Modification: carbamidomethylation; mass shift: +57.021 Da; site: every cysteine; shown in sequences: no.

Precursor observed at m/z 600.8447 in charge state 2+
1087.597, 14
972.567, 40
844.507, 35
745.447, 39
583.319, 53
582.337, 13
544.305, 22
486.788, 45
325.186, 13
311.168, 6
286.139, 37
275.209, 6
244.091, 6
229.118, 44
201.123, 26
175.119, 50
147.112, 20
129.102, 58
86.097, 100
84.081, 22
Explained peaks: 147.112 (y1), 275.209 (y2), 745.447 (y6), 844.507 (y7), 972.567 (y9), 486.788 (y9^2), 1087.597 (y10), 544.305 (y10^2), 229.118 (b2), 286.139 (b3), 129.102 (y1-H2O), 201.123 (a2), 244.091 (DGA internal), 84.081 (imm K-NH3), 86.097 (imm L/I)
Possible sequences:
1. LDGAVEEVIKK 0.99
Modifications: none
Chemical formula: C53H93N13O18
Bonds covered: 7 of 10
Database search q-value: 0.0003
Source protein: Skp-like protein (PP_1600, Q88MH1)
Position in protein: 124-134
Residues the ladder does not order: E6-I9

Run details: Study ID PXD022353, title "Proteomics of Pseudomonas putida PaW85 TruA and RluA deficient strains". The sample derives from Pseudomonas putida KT2440. Sample conditions: strain: PaW85 (KT2440 isogenic); material: whole cells; genotype: truA deletion; medium: M9 glucose + casamino acids; time: mid-log phase. The proteins underwent trypsin digestion. For these measurements the instrument was LTQ Orbitrap XL.